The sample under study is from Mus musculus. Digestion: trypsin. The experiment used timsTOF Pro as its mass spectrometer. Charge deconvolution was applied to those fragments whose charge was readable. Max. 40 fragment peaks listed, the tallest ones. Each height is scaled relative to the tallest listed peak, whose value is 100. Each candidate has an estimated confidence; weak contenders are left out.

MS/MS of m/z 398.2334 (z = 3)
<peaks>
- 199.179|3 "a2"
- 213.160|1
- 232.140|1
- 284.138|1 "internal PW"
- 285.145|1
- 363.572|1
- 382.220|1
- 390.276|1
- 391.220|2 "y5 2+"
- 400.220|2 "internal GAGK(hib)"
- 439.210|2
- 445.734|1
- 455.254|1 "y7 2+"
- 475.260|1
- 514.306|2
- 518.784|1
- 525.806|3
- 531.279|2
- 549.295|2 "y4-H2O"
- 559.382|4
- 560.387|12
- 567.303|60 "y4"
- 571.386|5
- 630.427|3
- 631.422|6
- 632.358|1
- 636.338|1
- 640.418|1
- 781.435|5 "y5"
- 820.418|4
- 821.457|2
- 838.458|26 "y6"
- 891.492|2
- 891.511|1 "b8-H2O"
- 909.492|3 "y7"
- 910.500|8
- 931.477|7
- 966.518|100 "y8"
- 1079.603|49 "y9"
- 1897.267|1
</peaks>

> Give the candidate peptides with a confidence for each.
1) IIGAGK(hib)PWHK (very likely)